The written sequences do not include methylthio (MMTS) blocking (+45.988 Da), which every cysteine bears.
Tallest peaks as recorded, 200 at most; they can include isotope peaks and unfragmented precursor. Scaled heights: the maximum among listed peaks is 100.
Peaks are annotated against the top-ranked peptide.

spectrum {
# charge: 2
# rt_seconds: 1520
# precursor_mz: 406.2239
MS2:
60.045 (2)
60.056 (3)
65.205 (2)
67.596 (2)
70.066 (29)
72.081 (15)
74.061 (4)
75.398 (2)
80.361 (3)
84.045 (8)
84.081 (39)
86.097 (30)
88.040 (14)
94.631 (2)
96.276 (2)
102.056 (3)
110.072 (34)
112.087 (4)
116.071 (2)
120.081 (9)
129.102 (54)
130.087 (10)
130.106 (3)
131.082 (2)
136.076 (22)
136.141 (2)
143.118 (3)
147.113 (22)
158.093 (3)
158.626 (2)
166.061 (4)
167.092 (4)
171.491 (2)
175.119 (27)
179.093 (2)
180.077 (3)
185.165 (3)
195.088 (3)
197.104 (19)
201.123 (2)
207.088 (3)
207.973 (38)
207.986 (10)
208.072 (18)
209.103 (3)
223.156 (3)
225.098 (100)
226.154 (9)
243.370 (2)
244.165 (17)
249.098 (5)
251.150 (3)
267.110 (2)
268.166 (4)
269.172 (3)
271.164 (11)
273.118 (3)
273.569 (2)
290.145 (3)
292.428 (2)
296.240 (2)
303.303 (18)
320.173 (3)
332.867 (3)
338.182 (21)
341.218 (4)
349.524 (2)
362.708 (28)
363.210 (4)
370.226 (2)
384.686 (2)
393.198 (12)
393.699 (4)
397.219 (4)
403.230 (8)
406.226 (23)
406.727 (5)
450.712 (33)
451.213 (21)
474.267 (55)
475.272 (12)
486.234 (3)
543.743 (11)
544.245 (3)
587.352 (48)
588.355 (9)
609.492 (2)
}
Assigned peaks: 225.098 b2 | 474.267 y4 | 587.352 y5 | 110.072 imm H | 86.097 imm L/I | 362.708 y6(2+) | 175.119 y1 | 406.226 p(2+) | 338.182 b3 | 197.104 a2 | 88.040 imm D | 475.272 y4 M+1 | 588.355 y5 M+1 | 403.230 y3 | 406.727 p(2+) M+1 | 112.087 imm R-NH3 | 363.210 y6(2+) M+1 | 397.219 p-H2O(2+) | 223.156 int HI-CO | 251.150 int HI | 273.118 y2-NH3 | 290.145 y2 | 207.088 b2-H2O | 320.173 b3-H2O | 158.093 y1-NH3 | 60.045 a1
Rank 1: SHIALDR
Estimated confidence: high, 99%
Mass error: -1.9 ppm
Matched intensity: 47%
Cleavages seen: 6 of 6
From protein: Zinc finger, C3H1-type containing (Zfc3h1, B2RT41)
Location: 137-143
Species: Mus musculus
Residues whose order the peaks leave open: none

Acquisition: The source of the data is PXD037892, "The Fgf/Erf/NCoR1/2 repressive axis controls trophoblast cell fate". organism=Mus musculus. Sample conditions: strain: TSGFP trophoblast stem cell line; material: trophoblast stem cells; genotype: Tbl1x-3xFlag overexpression; treatment: PD0325901; dose: 3 µM; extract: anti-FLAG co-immunoprecipitation of nuclear extract, on-bead digest; method: Q Exactive HF. The peptides result from digestion with trypsin. The fragments were produced by HCD.